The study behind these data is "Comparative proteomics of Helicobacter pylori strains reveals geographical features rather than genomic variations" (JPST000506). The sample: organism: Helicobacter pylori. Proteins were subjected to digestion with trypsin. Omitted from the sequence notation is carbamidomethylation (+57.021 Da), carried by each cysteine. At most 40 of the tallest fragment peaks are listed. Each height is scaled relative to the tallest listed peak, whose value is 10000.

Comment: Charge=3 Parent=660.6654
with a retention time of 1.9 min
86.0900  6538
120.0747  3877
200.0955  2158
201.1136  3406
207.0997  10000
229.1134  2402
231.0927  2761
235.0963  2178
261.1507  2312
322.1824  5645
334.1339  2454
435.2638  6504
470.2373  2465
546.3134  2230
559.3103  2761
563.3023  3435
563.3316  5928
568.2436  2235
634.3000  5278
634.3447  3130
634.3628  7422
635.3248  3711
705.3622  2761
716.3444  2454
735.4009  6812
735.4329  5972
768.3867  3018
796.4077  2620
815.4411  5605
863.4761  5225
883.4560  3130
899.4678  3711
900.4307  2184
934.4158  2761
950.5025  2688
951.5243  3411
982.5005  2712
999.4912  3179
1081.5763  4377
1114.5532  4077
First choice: SFTEIHALMSQTAQLFR
Confidence: weak, 50%
Also possible: SFTEIHALMSQTAQIFR (weak, 50%)
Leucine and isoleucine cannot be told apart here.
Interpreted peaks for the leading candidate: 322.1824 is y2 | 435.2638 is y3 | 546.3134 is y4-NH3 | 563.3316 is y4 | 634.3628 is y5 | 735.4009 is y6 | 863.4761 is y7 | 899.4678 is b8 | 950.5025 is y8